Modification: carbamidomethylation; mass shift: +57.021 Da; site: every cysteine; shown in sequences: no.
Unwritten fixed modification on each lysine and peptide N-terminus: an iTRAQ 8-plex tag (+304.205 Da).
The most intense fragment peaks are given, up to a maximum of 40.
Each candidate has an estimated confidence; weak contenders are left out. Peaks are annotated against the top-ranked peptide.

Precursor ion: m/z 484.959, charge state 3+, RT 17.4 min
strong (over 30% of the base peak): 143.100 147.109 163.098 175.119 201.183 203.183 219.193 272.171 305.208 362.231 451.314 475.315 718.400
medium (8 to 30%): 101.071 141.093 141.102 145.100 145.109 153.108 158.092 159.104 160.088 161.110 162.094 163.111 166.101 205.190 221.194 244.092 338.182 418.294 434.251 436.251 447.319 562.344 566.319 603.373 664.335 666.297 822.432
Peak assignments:
m/z 451.31: y_1 +K
m/z 362.23: b_1 +G
m/z 475.32: b_2 +L
m/z 603.37: b_3 +Q
m/z 718.40: b_4 +N[+0.9840]
m/z 447.32: a_2
m/z 101.07: imm Q
m/z 305.21: intact tag
Interpretation: GLQN[+0.9840]ANVK
ID confidence: 98%
Calculated mass: 1451.8558 Da
Explained intensity: 30%
Backbone bonds with an ion: 5 of 7
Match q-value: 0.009
Source protein: DUF1257 domain-containing protein (MAE_26790, B0JIK3)
Protein positions: 105-112
Species: Microcystis aeruginosa

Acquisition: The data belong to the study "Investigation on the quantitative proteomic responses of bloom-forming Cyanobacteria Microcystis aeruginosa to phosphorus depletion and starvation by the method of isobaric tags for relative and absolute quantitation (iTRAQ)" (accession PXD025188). The sample was sourced from Microcystis aeruginosa. Cells ground in liquid nitrogen, TCA/acetone precipitation, SDT lysis, FASP trypsin digestion, 8-plex iTRAQ labelling, pooled, SCX fractionation into 15 fractions, C18 nanoLC-MS/MS (60 min) on Q Exactive, positive mode, top-10 HCD. The sample: strain: FACHB-905; material: cells; medium: BG-11 with varied phosphorus; time: 7 days; mixed conditions: phosphorus 5.4 mg/L (2 replicates), 0.054 mg/L (3 replicates), 0 mg/L (3 replicates); fraction: SCX fraction 8. Digestion enzyme: trypsin. The fragmentation method was HCD, and the measurements were made on Q Exactive HF.